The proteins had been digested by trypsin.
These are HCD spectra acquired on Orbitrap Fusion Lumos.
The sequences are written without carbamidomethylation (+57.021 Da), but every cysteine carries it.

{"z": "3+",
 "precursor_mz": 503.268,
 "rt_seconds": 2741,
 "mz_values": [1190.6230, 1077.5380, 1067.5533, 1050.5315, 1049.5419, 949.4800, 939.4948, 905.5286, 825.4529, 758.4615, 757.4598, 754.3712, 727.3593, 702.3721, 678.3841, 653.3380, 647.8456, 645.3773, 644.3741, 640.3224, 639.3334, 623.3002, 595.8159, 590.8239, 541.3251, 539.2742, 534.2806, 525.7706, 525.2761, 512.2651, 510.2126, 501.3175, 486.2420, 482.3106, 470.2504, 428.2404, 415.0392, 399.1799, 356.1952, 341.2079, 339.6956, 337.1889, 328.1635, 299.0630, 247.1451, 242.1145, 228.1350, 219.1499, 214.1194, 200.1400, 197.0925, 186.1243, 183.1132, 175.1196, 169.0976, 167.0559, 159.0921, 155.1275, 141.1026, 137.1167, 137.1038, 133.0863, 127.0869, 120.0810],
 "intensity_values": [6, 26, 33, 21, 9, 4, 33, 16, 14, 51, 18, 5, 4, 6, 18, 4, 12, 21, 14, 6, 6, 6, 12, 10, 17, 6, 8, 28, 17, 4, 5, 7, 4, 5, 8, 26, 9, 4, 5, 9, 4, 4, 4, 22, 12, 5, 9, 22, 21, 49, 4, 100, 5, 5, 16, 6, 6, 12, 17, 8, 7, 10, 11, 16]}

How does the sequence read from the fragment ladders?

With m/z 503.268 and charge 3+, the precursor has a neutral mass of 1506.782 Da.

With water plus a proton (19.018) as the starting point, the y ladder from the C-terminus reads:
y1 155.1275: +136.1097 = K(+8.01)
y2 341.2079: +186.0804 = W
y3 428.2404: +87.0325 = S
y4 541.3251: +113.0847 = L/I
y5 678.3841: +137.0590 = H
y6 825.4529: +147.0688 = F
y7 939.4948: +114.0419 = N
y8 1067.5533: +128.0585 = Q
Gap from the last y ion to MH+: 440.24 = an unassigned stretch

From a start of one proton (1.007), the b ions read from the N-terminal end:
b2 214.1194: +213.1121 = tentatively G + R, or N + V, order unknown
b3 328.1635: +114.0441 = N

Between the cleavages of b 328.1635 and y 1067.5533, by the precursor mass: 113.08 = L/I

From these steps alone: [gap 213.1121]NLQNFHLSWK(+8). Leu and Ile weigh the same, so both are written L.

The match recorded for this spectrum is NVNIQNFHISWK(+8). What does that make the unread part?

Gap 213.1121 -> NV (213.111)
Whole peptide: calculated 1506.782 Da, measured 1506.782.

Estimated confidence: 99%
Peak identities:
155.1275,y1
341.2079,y2
428.2404,y3
541.3251,y4
678.3841,y5
339.6956,y5 2+
825.4529,y6
939.4948,y7
470.2504,y7 2+
1067.5533,y8
534.2806,y8 2+
590.8239,y9 2+
647.8456,y10 2+
214.1194,b2
328.1635,b3
137.1167,y1-H2O
1049.5419,y8-H2O
1050.5315,y8-NH3
525.2761,y8-H2O 2+
525.7706,y8-NH3 2+
639.3334,y10-NH3 2+
197.0925,b2-NH3
186.1243,a2
200.1400,internal NI-CO
228.1350,internal NI
356.1952,internal NIQ
399.1799,internal NFH
512.2651,internal NFHI
120.0810,imm(F)
159.0921,imm(W)